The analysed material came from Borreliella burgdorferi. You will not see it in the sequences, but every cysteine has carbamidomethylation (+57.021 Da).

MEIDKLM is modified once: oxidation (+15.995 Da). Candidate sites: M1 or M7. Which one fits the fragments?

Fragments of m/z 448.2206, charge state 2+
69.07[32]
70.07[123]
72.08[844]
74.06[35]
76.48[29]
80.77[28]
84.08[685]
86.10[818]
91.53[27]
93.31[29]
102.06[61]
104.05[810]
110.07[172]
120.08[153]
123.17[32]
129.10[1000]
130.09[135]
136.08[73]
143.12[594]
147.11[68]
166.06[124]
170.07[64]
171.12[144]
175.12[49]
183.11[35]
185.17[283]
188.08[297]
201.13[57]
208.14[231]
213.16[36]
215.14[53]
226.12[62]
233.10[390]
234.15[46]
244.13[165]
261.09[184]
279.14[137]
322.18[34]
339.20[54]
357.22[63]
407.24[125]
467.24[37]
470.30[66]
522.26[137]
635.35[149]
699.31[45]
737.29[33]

Judged by b2 at 261.09, y2 at 279.14 and y5 at 635.35, the fit is to M7 and not to M1. The modified residue is M7: MEIDKLM(ox).

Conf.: firm, 99%
Matched peaks:
84.08	immonium K-NH3
86.10	immonium L/I
102.06	immonium E
104.05	immonium M
166.06	y1
215.14	y2-CH4SO
233.10	a2
261.09	b2
279.14	y2
357.22	int. IDK
407.24	y3
470.30	int. IDKL
522.26	y4
635.35	y5